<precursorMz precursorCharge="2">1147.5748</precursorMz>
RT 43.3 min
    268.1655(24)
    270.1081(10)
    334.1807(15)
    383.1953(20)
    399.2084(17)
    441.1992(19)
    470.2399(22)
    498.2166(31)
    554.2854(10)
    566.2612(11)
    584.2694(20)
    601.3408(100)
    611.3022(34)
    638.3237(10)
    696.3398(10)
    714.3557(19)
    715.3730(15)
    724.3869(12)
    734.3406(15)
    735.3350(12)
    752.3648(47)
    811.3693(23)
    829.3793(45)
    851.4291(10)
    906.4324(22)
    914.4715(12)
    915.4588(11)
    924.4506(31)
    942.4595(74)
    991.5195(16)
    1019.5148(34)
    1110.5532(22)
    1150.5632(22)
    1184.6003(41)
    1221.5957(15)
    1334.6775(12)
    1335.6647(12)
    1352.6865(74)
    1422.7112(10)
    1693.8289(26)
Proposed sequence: SMIGPDIDIPAPDVGTNPGIMAL, probability 0.90
Chemical formula: C100H164N24O33S2
Calculated mass: 2293.1334 Da
Matched intensity: 66%
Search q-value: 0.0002
Protein match: Glu/Leu/Phe/Val dehydrogenase family protein (MXAN_4327, Q1D4C2)
Measured neutral mass: 2293.135 Da
Termini: one end was not made by the enzyme
Order not fixed by the main ion series: S1-I7, P10-A11, P12-T16, P18-I20, M21-L23
Marked peaks: 268.1655 [int(IGP)]; 270.1081 [int(GPD)]; 334.1807 [y3]; 383.1953 [int(IGPD)]; 399.2084 [int(MIGP)]; 441.1992 [int(PDID)]; 554.2854 [int(PDIDI)]; 584.2694 [int(PDVGTN)]; 601.3408 [y6]; 696.3398 [b7-H2O]; 714.3557 [b7]; 715.3730 [y7]; 811.3693 [b8-H2O]; 829.3793 [b8]; 914.4715 [a9]; 924.4506 [b9-H2O]; 942.4595 [b9]; 1110.5532 [b11]; 1184.6003 [y12]; 1334.6775 [y14-H2O]; 1335.6647 [y14-NH3]; 1352.6865 [y14]; 1693.8289 [b17]

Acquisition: Species sampled: Myxococcus xanthus DK 1622. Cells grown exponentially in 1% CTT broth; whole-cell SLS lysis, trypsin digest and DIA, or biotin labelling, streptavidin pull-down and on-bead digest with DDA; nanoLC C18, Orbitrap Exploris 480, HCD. Recorded for this sample: strain: DK1622 background; material: cells. Peptides were generated by digestion with trypsin. Instrument: Orbitrap Exploris 480, HCD.